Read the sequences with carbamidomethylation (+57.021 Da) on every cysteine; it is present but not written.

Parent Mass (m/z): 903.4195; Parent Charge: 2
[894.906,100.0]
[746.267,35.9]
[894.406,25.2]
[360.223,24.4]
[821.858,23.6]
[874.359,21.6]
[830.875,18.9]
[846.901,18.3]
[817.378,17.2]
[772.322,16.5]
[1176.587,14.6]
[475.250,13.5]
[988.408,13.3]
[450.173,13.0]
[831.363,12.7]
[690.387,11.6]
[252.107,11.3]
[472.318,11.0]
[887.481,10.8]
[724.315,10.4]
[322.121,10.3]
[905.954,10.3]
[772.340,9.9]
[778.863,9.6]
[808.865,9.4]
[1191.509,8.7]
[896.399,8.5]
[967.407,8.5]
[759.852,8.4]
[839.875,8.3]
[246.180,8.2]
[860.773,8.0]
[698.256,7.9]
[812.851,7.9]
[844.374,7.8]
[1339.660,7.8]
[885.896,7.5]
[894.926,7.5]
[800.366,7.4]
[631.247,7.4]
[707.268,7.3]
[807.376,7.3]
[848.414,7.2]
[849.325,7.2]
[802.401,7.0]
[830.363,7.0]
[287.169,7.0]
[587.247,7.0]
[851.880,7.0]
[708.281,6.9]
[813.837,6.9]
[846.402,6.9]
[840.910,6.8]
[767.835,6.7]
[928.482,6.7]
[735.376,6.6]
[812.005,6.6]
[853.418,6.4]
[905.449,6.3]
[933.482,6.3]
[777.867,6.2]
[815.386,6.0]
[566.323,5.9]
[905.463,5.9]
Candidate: NHSEYDKNETIDNVK [very strong]
Chemical formula: C75H116N22O30 | Calculated mass: 1804.8228 Da | Share of listed intensity explained: 44% | Cleavages seen: 10 of 14 | Stretches of unproven order: S3-Y5, E9-I11
Peak annotations: 246.180 is y2, 252.107 is b2, 360.223 is y3, 450.173 is b4-H2O, 475.250 is y4, 631.247 is b5, 746.267 is b6, 772.322 is b13-NH3++, 777.867 is y13++, 821.858 is b14-NH3++, 830.363 is b14++, 846.402 is y14++, 874.359 is b7, 894.406 is precursor-H2O++, 894.906 is precursor-NH3++, 988.408 is b8

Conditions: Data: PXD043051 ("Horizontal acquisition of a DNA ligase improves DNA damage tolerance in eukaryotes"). Organism: Adineta vaga. The sample: material: whole animal soluble protein extract. Enzyme: trypsin. The instrument in this experiment was timsTOF Pro.